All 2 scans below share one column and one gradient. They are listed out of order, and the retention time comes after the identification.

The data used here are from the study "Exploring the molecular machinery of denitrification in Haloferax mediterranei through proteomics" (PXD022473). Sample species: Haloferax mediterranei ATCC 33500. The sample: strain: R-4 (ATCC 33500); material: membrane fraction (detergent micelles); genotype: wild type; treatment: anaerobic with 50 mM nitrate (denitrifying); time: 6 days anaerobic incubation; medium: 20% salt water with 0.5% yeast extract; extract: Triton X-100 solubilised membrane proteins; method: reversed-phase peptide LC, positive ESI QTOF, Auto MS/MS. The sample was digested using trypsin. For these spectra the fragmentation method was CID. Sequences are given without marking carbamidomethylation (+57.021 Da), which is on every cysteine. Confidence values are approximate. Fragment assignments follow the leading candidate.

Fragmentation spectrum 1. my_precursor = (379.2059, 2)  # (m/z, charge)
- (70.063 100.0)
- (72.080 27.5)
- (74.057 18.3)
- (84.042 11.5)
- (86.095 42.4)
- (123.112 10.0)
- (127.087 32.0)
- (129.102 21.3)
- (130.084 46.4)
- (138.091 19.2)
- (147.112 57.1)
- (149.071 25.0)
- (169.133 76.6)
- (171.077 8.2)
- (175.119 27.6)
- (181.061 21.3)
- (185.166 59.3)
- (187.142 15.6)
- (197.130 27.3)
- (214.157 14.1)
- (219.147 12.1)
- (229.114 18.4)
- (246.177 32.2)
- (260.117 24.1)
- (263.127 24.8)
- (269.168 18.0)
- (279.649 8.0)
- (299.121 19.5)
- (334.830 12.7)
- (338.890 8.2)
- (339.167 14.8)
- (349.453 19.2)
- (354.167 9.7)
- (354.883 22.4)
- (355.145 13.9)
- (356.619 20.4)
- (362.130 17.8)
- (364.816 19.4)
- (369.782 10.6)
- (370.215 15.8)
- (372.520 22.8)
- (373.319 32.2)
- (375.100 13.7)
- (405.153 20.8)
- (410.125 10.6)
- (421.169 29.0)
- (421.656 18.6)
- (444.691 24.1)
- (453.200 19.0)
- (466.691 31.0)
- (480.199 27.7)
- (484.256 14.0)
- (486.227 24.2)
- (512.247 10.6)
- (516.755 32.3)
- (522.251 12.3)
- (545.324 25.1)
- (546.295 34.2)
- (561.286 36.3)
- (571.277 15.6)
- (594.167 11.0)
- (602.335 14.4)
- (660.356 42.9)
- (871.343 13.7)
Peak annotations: y1 147.11, y2 246.18, y5 561.29, y6 660.36, b2 197.13, y1-H2O 129.10, y1-NH3 130.08, a2 169.13, imm(P) 70.06, imm(V) 72.08
Best hit: PVADEVK
ID confidence: probable
Retention time: 50.3 min

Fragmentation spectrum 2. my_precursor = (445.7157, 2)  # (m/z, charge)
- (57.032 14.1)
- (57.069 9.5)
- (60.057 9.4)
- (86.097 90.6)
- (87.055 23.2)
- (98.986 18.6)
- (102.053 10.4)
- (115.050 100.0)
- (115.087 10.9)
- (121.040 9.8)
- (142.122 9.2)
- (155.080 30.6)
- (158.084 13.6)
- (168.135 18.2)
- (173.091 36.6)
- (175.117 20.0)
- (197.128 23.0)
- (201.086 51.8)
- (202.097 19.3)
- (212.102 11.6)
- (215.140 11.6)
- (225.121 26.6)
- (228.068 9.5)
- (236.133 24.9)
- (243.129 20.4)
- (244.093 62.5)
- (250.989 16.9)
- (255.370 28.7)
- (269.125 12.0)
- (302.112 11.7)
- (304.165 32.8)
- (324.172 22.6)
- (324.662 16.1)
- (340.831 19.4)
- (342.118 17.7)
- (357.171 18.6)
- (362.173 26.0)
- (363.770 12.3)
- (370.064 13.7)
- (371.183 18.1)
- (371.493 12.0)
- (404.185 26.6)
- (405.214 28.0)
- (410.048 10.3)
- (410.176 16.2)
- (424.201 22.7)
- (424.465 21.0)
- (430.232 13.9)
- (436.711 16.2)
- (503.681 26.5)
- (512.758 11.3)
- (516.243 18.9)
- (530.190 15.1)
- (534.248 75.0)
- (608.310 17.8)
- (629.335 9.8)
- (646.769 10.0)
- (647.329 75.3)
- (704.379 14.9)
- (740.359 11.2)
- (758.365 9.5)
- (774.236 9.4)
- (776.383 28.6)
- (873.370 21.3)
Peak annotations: y1 175.12, y2 304.17, y3 405.21, y4 534.25, y5 647.33, y5^2 324.17, y6 776.38, b1 115.05, b2 244.09, b3 357.17, y4-H2O 516.24, y5-H2O 629.34, y6-H2O 758.37, a1 87.06, parent-H2O^2 436.71, imm(L/I) 86.10
Best hit: [Carbamyl]-AEIETER
ID confidence: probable
Retention time: 22.5 min